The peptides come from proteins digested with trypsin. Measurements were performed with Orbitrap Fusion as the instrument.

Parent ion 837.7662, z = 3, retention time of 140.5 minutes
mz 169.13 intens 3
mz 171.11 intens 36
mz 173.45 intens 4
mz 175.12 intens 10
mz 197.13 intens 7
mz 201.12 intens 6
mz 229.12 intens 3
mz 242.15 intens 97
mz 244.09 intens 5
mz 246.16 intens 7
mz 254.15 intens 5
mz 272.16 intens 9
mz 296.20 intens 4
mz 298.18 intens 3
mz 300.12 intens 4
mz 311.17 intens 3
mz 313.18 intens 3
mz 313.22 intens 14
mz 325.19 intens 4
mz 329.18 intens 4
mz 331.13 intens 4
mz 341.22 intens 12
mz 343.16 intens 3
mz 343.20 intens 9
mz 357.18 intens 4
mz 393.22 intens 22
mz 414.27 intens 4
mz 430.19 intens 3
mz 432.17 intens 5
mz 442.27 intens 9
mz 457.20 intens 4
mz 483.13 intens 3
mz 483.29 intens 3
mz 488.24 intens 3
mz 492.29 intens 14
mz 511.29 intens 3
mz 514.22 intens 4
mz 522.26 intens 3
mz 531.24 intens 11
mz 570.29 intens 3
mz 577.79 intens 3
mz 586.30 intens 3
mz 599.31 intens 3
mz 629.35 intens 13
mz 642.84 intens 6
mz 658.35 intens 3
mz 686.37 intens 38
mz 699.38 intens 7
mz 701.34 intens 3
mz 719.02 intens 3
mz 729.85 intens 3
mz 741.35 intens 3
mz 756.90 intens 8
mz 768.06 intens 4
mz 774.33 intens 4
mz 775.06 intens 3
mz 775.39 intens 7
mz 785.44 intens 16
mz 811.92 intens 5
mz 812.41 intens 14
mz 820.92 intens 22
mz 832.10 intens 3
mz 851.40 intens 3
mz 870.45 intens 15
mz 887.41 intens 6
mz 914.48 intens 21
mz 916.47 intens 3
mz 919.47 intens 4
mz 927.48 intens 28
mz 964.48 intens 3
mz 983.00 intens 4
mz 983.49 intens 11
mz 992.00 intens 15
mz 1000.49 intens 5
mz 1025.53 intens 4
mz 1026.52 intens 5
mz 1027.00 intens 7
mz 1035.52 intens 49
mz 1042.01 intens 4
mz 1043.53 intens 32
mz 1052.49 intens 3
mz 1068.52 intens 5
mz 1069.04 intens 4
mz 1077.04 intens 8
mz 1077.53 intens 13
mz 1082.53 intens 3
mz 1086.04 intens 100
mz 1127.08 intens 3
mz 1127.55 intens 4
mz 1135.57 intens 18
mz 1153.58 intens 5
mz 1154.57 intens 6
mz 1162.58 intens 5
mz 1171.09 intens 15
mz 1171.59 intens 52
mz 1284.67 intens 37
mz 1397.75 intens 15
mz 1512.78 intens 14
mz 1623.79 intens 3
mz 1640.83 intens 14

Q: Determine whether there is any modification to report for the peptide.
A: Nope.

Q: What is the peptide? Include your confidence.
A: GIAVTSENVQDILQEEVGHVFAR - 0.99

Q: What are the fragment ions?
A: y1 +R 175.12 | y2 +A 246.16 | y3 +F 393.22 | y4 +V 492.29 | y5 +H 629.35 | y6 +G 686.37 | y7 +V 785.44 | y8 +E 914.48 | y9 +E 1043.53 | y9^2 522.26 | y10 +Q 1171.59 | y10^2 586.30 | y11 +L 1284.67 | y11^2 642.84 | y12 +I 1397.75 | y12^2 699.38 | y13 +D 1512.78 | y13^2 756.90 | y14 +Q 1640.83 | y14^2 820.92 | y15^2 +V 870.45 | y16^2 +N 927.48 | y17^2 +E 992.00 | y18^2 +S 1035.52 | y19^2 +T 1086.04 | y20^2 +V 1135.57 | y21^2 +A 1171.09 | b2 +GI 171.11 | b3 +A 242.15 | b4 +V 341.22 | b5 +T 442.27 | b7 +SE 658.35 | y10-H2O 1153.58 | y10-NH3 1154.57 | y10-NH3^2 577.79 | y14-H2O^2 811.92 | y14-NH3^2 812.41 | y17-H2O^2 983.00 | y17-NH3^2 983.49 | y18-NH3^2 1027.00 | y19-H2O^2 1077.04 | y19-NH3^2 1077.53 | y21-NH3^2 1162.58 | b6-H2O 511.29 | a4 313.22 | a5 414.27 | parent-NH3^3 832.10 | int. VT 201.12 | int. DI 229.12 | int. EN 244.09 | int. AVT-H2O 254.15 | int. AVT 272.16 | int. SEN 331.13 | int. QDI 357.18 | int. SENV 430.19 | int. TSEN 432.17 | int. NVQD 457.20

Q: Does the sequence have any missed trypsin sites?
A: No missed cleavages.

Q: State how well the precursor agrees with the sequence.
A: A theoretical m/z of 837.7661 puts the error at +0.1 ppm.

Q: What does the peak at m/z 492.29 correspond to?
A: The ion at m/z 492.29 is y4, corresponding to the last 4 residues (VFAR), charge 1+.

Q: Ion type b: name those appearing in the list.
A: b2, b3, b4, b5 and b7.